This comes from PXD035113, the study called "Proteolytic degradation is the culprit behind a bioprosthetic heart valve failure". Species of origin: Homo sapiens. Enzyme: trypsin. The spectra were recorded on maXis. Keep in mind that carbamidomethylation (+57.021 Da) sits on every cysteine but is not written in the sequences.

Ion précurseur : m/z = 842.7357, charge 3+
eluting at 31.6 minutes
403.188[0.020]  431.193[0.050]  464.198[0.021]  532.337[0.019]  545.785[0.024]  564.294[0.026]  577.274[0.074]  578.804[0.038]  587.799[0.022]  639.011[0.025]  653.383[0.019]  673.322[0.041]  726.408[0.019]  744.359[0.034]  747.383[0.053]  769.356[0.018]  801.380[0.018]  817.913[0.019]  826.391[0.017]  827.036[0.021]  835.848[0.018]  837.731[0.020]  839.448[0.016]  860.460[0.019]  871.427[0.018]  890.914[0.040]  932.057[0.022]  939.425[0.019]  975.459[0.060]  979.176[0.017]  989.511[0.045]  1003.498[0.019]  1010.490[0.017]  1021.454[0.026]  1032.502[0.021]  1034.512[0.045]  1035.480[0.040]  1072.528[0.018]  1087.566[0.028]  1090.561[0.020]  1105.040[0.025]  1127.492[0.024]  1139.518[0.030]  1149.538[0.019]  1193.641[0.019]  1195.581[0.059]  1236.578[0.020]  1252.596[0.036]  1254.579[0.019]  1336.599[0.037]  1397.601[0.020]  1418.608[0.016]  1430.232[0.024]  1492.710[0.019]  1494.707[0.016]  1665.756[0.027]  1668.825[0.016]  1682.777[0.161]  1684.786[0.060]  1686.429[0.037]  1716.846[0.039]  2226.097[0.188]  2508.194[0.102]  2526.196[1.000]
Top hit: HYYIGIIETTWDYASDHGEKK
Estimated probability: 0.99
Alternative assignments: nothing close
Modified residues: none
Precursor mass error: -0.4 ppm
Intensity explained: 52%
Bonds covered: 10 of 20
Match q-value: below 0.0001
Protein: Ceruloplasmin (CP, P00450)
Residues: 23-43
Organism: Homo sapiens
Labelled peaks: y8 (871.427), y10 (1149.538), y13²⁺ (769.356), y17²⁺ (975.459), y19 (2226.097), b3 (464.198), b4 (577.274), b6 (747.383), b7 (860.460), b8 (989.511), b9 (1090.561), b9²⁺ (545.785), b12 (1492.710), y12-H2O (1418.608), y19-NH3²⁺ (1105.040), b9-H2O (1072.528), parent (2526.196)